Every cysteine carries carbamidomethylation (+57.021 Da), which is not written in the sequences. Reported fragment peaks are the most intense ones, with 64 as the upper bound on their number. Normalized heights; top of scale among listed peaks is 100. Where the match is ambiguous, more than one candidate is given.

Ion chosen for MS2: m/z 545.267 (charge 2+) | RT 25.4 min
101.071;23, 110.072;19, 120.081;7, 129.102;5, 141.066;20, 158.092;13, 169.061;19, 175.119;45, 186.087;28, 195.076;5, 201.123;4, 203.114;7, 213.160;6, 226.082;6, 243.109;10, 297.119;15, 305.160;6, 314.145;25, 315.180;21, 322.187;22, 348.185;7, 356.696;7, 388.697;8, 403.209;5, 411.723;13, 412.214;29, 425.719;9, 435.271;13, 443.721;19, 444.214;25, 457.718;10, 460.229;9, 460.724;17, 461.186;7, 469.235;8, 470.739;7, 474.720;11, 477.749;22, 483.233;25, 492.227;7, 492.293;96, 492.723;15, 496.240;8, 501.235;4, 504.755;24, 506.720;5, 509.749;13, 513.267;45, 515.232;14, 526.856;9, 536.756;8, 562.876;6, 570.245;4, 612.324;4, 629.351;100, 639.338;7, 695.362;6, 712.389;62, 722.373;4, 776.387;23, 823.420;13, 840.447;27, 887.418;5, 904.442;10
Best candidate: ANQM(ox)HGLFR
Conf.: confident
Modifications: oxidation on M4
Molecular formula: C46H72N16O13S
Calculated monoisotopic mass: 1088.5185 Da
Intensity explained: 68%
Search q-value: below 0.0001
Observed mass: 1088.519 Da
Order not fixed by the main ion series: none
Fragment ions: 101.07 (imm Q) | 110.07 (imm H) | 120.08 (imm F) | 158.09 (a2) | 169.06 (b2-NH3) | 175.12 (y1) | 186.09 (b2) | 243.11 (int. NQ) | 297.12 (b3-NH3) | 305.16 (y2-NH3) | 314.15 (b3) | 315.18 (y5(2+)) | 322.19 (y2) | 356.70 (y6-CH4SO(2+)) | 388.70 (y6(2+)) | 435.27 (y3) | 444.21 (y7-NH3(2+)) | 461.19 (b4) | 477.75 (y8-CH4SO(2+)) | 492.29 (y4) | 501.24 (y8-NH3(2+)) | 509.75 (y8(2+)) | 513.27 (precursor-CH4SO(2+)) | 536.76 (precursor-NH3(2+)) | 612.32 (y5-NH3) | 629.35 (y5) | 712.39 (y6-CH4SO) | 776.39 (y6) | 840.45 (y7-CH4SO) | 887.42 (y7-NH3) | 904.44 (y7)

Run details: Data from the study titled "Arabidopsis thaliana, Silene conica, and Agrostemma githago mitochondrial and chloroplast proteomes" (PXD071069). Cleavage enzyme: trypsin. Peptides were fragmented with HCD and the spectra were recorded on Q Exactive HF.